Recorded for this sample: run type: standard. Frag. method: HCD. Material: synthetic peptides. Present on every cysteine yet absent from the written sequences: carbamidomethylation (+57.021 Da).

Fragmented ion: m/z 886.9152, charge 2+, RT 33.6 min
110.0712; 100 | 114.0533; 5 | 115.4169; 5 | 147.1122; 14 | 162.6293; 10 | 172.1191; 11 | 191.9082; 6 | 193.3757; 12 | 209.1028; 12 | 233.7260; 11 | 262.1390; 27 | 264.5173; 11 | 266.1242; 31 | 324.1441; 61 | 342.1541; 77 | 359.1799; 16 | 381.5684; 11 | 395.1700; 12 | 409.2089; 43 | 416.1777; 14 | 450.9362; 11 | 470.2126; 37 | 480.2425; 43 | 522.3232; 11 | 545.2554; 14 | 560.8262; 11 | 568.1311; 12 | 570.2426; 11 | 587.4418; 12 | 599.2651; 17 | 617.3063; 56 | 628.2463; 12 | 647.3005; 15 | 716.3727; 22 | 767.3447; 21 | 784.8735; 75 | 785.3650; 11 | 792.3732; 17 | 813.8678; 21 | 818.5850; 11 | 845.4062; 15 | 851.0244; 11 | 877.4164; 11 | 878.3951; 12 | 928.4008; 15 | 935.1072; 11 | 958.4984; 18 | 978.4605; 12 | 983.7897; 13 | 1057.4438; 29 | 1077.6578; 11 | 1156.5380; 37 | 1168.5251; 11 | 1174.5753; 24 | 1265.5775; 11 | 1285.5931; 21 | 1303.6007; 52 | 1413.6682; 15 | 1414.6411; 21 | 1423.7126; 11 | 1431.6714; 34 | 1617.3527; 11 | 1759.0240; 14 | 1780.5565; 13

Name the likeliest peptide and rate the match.
GFHQESELEVHAFDK
Chance of being right: 0.99
Other candidates: none close

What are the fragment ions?
- Imm-H, 110.0712
- b3, 342.1541
- y13++, 784.8735
- b3-H2O, 324.1441
- y5, 617.3063
- y11, 1303.6007
- y3, 409.2089
- y4, 480.2425
- b10, 1156.5380
- b4, 470.2126
- y12, 1431.6714
- internal HQ, 266.1242
- b9, 1057.4438
- y2, 262.1390
- y10, 1174.5753
- y6, 716.3727
- y12-NH3, 1414.6411
- b14++, 813.8678
- y11-H2O, 1285.5931
- y8, 958.4984
- b5, 599.2651
- b11++, 647.3005
- y7, 845.4062
- y12-H2O, 1413.6682
- b8, 928.4008
- y1, 147.1122
- internal HA, 209.1028
- prec-NH3++, 878.3951
- internal HQE, 395.1700
- b10-NH3++, 570.2426

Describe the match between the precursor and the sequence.
The calculated value is m/z 886.9156, and the resulting error is -0.4 ppm.

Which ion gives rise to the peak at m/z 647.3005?
m/z 647.3005: b11++, the first 11 residues (GFHQESELEVH), charge 2+.

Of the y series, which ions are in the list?
y1, y2, y3, y4, y5, y6, y7, y8, y10, y11, y12 and y13.

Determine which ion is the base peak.
The ion observed at m/z 110.0712 is Imm-H. It represents the immonium ion of histidine.